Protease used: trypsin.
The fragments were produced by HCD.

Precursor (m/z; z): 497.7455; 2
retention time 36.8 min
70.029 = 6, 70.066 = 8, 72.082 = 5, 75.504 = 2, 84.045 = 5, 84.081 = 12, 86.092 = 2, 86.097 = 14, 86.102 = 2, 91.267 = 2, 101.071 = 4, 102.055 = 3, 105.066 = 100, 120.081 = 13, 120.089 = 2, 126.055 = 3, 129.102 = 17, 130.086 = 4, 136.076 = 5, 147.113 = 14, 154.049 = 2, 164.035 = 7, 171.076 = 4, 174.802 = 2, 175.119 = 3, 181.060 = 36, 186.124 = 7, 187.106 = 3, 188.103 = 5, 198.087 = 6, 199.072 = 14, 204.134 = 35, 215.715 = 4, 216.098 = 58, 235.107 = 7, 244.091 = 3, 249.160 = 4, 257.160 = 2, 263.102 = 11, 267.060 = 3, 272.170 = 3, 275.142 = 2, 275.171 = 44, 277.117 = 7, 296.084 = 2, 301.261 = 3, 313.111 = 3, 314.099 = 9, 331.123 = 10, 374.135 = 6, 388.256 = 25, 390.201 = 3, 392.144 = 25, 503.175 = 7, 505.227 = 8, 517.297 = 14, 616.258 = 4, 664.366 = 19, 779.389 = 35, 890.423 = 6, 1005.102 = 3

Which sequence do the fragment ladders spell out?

Since the precursor at m/z 497.7455 has charge 2+, its neutral mass is 993.476 Da.

y series, C-terminal residue first, counted from water plus a proton (19.018):
y1 147.113: +128.095 = K
y2 204.134: +57.021 = G
y3 275.171: +71.037 = A
y4 388.256: +113.085 = L/I
y5 517.297: +129.041 = E
y6 664.366: +147.069 = F
y7 779.389: +115.023 = D
MH+ - last y ion: 215.09 = possibly N + T, or Q + S (order not shown)

The b-ion series, read from the N-terminus, with a start of 1.007 (one proton):
b2 216.098: +215.091 = possibly N + T, or Q + S (order not shown)
b3 331.123: +115.025 = D

These steps get as far as [215.091]DFELAGK, leaving the gaps open. Any L could be I.

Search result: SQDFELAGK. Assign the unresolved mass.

SQ weighs 215.091, for the gap of 215.091.
The whole peptide comes to 993.477 Da, against 993.476 measured.

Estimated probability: 99%
Annotated peaks: imm E-H2O (84.05) | imm K-NH3 (84.08) | imm L/I (86.10) | imm Q (101.07) | imm E (102.06) | imm F (120.08) | y_1-H2O (129.10) | y_1-NH3 (130.09) | y_1 (147.11) | y_2-H2O (186.12) | y_2-NH3 (187.11) | a_2 (188.10) | b_2-H2O (198.09) | b_2-NH3 (199.07) | y_2 (204.13) | b_2 (216.10) | int DF-CO (235.11) | int QD (244.09) | y_3-H2O (257.16) | int DF (263.10) | y_3 (275.17) | int FE (277.12) | b_3-H2O (313.11) | b_3-NH3 (314.10) | b_3 (331.12) | int DFE-H2O (374.14) | y_4 (388.26) | y_7²⁺ (390.20) | int DFE (392.14) | int DFEL (505.23) | y_5 (517.30) | y_6 (664.37) | y_7 (779.39) | y_8-NH3 (890.42)